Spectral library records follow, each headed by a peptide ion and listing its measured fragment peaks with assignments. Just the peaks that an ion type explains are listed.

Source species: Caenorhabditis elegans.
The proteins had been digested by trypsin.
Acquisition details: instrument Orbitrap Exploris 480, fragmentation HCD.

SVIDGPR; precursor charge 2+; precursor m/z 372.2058
159.1118 100 a2
175.1177 6 y1
187.1064 24 b2
201.1219 3 internal-ID-CO
229.1176 2 internal-ID
255.1435 1 y2-NH3
272.1700 1 y2
279.1560 3 y5++
312.1645 4 y3-NH3
329.1912 55 y3
444.2173 26 y4
540.2778 2 y5-NH3
557.3008 59 y5
Confidence: 99%

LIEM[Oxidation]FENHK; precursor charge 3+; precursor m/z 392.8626
120.0799 44 immonium F
129.1018 17 y1-H2O
130.0852 16 y1-NH3
147.1124 23 y1
199.1791 100 a2
227.1744 14 b2
284.1701 17 y2
337.6670 11 y5++
356.2153 15 b3
398.2124 28 y3
411.1816 24 y6++
443.7054 9 y7-CH4SO++
466.6973 62 y7-H2O++
475.7054 19 y7++
500.2454 23 y8-CH4SO++
509.2503 13 y4-H2O
510.2308 9 y4-NH3
527.2550 21 y4
532.2382 18 y8++
674.3239 64 y5
757.3611 25 y6-CH4SO
821.3564 33 y6
886.4025 12 y7-CH4SO
950.4026 18 y7
Confidence: 99%

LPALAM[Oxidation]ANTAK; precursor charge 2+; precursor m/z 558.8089
129.1017 45 y1-H2O
130.0855 14 y1-NH3
147.1120 33 y1
183.1472 19 a2
200.1395 5 y2-H2O
201.1226 15 y2-NH3
211.1431 23 b2
218.1484 5 y2
282.1797 40 b3
353.2186 5 internal-PALA
418.2175 6 y8++
470.2669 28 y10-CH4SO++
493.7494 8 y10-NH3++
500.2507 5 internal-PALAM[Oxidation]
502.2629 100 y10++
504.2741 8 y5
526.8046 14 p-CH4SO++
550.2878 7 p-NH3++
651.3120 12 y6
658.3445 26 y7-CH4SO
722.3459 44 y7
835.4293 27 y8
842.4705 18 y9-CH4SO
906.4676 45 y9
1003.5186 20 y10
Confidence: 99%